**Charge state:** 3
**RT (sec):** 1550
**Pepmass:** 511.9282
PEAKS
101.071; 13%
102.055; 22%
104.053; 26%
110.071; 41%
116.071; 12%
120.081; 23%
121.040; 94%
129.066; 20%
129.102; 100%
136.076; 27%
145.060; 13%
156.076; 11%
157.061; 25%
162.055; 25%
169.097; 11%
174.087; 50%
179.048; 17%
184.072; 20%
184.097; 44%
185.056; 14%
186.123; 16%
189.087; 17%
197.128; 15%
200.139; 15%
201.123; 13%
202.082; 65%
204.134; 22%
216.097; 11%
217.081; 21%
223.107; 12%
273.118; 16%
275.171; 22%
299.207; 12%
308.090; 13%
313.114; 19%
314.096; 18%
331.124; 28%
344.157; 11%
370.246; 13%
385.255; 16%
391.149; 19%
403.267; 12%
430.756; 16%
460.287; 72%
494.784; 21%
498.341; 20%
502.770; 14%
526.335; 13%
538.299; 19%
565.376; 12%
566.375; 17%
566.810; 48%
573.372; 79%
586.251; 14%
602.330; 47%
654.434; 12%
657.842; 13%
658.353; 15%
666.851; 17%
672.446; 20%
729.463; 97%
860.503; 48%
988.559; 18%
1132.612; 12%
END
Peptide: NSEAGSGAMGVLGKAKG (prob. 99%)
Calculated mass: 1532.7617 Da; Precursor mass error: +0.7 ppm; Intensity explained: 62%; Backbone bonds with an ion: 13 of 16; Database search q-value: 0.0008; Source protein: Uncharacterized protein LOC103507921 isoform X2 (LOC103507921, A0A3Q0IVQ9); Location: 136-152; Species: Diaphorina citri; Residues the ladder does not order: N1-S2, G7-A8, K16-G17
Assigned peaks:
| m/z | ion |
|---|---|
| 729.46 | y8 |
| 573.37 | y6 |
| 460.29 | y5 |
| 202.08 | b2 |
| 174.09 | a2 |
| 566.81 | y13^2 |
| 860.50 | y9 |
| 602.33 | y14^2 |
| 331.12 | b3 |
| 104.05 | Imm-M |
| 275.17 | y3 |
| 102.06 | Imm-E |
| 204.13 | y2 |
| 217.08 | internal SE |
| 494.78 | y11^2 |
| 129.07 | internal AG |
| 672.45 | y7 |
| 184.07 | b2-H2O |
| 313.11 | b3-H2O |
| 538.30 | y12^2 |
| 988.56 | y11 |
| 314.10 | b3-NH3 |
| 666.85 | y15^2 |
| 189.09 | internal SE-CO |
| 273.12 | internal AGSG |
| 430.76 | y9^2 |
| 186.12 | y2-H2O |
| 385.26 | y4-H2O |
| 200.14 | internal KA |
| 185.06 | b2-NH3 |
| 145.06 | internal GS |
| 657.84 | y15-H2O^2 |
| 370.25 | internal LGKA |
| 101.07 | internal AG-CO |
| 403.27 | y4 |
| 1132.61 | y13 |
| 299.21 | internal LGK |
| 216.10 | internal AGS |

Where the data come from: Source organism: Diaphorina citri. The peptides were analyzed without enzymatic digestion. Mass spectrometer used: Orbitrap Fusion Lumos.